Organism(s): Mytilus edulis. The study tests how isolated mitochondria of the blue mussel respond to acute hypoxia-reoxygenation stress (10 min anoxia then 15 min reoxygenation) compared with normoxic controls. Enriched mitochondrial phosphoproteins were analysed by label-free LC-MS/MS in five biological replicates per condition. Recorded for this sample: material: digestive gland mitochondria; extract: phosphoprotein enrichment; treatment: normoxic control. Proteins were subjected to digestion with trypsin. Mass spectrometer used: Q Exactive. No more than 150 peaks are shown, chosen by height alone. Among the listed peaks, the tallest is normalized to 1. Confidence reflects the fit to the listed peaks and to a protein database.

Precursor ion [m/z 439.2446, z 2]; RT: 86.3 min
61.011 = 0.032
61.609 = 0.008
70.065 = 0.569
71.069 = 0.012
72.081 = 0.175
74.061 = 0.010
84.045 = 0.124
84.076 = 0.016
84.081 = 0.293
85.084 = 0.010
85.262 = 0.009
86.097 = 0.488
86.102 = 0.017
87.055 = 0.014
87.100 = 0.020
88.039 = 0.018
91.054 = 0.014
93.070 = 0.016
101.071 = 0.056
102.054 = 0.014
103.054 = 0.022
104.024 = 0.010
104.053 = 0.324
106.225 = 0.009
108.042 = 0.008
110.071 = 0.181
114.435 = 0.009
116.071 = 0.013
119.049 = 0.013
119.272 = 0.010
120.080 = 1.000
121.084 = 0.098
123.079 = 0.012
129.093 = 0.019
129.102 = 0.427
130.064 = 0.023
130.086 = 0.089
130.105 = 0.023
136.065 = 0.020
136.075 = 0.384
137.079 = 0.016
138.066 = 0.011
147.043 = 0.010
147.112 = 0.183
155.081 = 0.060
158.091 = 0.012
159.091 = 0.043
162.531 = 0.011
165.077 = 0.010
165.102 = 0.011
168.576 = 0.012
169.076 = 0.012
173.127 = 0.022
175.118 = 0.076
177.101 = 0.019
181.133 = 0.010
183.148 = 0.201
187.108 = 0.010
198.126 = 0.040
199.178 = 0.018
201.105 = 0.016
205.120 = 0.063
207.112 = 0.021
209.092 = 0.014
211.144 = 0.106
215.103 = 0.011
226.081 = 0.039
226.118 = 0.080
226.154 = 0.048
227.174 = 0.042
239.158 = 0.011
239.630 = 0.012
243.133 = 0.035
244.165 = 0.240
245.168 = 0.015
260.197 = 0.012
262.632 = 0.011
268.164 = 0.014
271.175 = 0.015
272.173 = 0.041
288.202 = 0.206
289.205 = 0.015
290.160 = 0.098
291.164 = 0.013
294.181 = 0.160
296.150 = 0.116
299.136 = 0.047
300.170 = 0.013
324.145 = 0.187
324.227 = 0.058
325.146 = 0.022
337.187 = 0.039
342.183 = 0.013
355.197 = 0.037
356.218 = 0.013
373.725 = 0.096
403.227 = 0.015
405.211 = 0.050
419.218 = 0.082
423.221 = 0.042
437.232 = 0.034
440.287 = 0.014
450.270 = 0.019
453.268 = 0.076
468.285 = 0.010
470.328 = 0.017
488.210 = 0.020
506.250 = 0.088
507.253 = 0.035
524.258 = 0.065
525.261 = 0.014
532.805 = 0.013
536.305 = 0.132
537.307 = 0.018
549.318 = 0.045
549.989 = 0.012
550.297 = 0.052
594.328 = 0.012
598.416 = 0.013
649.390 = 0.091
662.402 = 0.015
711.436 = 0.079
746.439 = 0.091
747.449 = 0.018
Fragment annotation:
ion	m/z
y1	147.112
y2	294.181
y3	423.221
y4	536.305
y5	649.390
y6	746.439
y6++	373.725
b3	342.183
y1-H2O	129.102
y1-NH3	130.086
y3-H2O	405.211
a2	201.105
int PI-CO	183.148
int IL-CO	199.178
int PI	211.144
int IL	227.174
int LE	243.133
int PIL	324.227
int ILE	356.218
int PILE	453.268
imm P	70.065
imm E-H2O	84.045
imm K-NH3	84.081
imm L/I	86.097
imm E	102.054
imm M	104.053
imm F	120.080
imm P isotope	71.069
imm K-NH3 isotope	85.084
imm L/I isotope	87.100
imm F isotope	121.084
y1-H2O isotope	130.105
y4 isotope	537.307
What it could be: {"MPILEFK": "secure, 99%"}
Mods: none; Monoisotopic mass: 876.4779 Da; Precursor mass error: -3.7 ppm; Explained intensity: 58%; Bonds covered: 6 of 6; Protein match: PSMD1 (MEDL_53867, A0A8S3U7V1); Neutral mass: 876.475 Da; Residues whose order the peaks leave open: none